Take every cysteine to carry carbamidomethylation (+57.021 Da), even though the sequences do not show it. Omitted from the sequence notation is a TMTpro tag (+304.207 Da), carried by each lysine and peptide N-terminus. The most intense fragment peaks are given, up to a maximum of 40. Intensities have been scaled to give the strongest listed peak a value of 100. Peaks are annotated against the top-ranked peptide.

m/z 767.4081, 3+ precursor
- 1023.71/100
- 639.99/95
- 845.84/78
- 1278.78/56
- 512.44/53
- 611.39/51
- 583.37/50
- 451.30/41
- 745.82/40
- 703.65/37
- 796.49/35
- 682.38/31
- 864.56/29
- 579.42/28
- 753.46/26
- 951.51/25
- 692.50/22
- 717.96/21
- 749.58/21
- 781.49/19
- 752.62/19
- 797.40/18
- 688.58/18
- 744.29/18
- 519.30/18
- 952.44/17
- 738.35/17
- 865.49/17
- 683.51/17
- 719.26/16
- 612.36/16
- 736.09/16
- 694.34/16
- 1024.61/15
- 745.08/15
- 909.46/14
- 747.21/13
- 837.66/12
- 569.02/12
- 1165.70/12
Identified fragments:
ion	m/z
y1 +K	451.30
y2 +C	611.39
y3 +A	682.38
y4 +N	796.49
y10²⁺	719.26
b5	864.56
b6 +S	951.51
b10²⁺	703.65
b13²⁺ +VNA	845.84
b10-H2O²⁺	694.34
y2 M+1	612.36
y3 M+1	683.51
y4 M+1	797.40
b5 M+1	865.49
b6 M+1	952.44
Peptide: GM[Oxidation]ELLSPEDLVNACK (0.90)
Modifications: oxidation on M2 | Molecular formula: C86[13C]14H168N20[15N]4O32S2 | Monoisotopic mass: 2299.2049 Da | Error: -1.1 ppm | Matched intensity: 38% | Bonds covered: 7 of 14 | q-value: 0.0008 | Taxon: Homo sapiens

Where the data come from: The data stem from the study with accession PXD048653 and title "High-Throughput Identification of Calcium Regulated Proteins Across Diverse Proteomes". In terms of species, the sample is from Homo sapiens. The sample: strain: HEK293T; material: cell lysate, soluble fraction after heating; treatment: thermal gradient 42-62 °C (PISA); fraction: 3. Enzyme used for proteolysis: trypsin. Spectra were recorded on Orbitrap Eclipse using CID fragmentation. Fragments were measured at unit resolution, so match them within 0.5 m/z.